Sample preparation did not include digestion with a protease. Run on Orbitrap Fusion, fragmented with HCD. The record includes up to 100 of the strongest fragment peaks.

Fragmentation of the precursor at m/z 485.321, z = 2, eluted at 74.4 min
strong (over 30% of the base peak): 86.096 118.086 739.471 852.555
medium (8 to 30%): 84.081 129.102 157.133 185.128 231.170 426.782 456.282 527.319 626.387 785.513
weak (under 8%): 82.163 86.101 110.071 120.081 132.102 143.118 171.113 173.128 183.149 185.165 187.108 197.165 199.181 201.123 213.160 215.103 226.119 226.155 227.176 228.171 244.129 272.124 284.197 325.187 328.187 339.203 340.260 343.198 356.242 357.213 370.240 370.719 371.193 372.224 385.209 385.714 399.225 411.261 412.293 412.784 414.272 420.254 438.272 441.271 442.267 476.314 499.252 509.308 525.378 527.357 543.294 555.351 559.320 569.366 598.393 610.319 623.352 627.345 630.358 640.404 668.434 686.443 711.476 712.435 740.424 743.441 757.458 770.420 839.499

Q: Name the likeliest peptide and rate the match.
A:
1. AIVKDVLLV - 0.99

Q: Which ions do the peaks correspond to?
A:
imm(L/I): 86.096
b7: 739.471
b8: 852.555
y1: 118.086
imm(K-17): 84.081
y2: 231.170
a2: 157.133
b2: 185.128
b6: 626.387
y7: 785.513
int(IVKD): 456.282
b8(2+): 426.782
b5: 527.319
int(LL-28): 199.181
y6-18: 668.434
int(LL): 227.176
int(VKD): 343.198
int(DVL): 328.187
int(KD): 244.129
int(VK): 228.171
b3: 284.197
int(DV): 215.103
b7(2+): 370.240
a7: 711.476
b5-18: 509.308
y6: 686.443
a6: 598.393
int(VKDV): 442.267
y2-18: 213.160
int(DV-28): 187.108
prec-18(2+): 476.314
b4: 412.293
int(DVLL): 441.271

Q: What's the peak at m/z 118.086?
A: Identity of m/z 118.086: y1 - the last residue (V), charge 1+.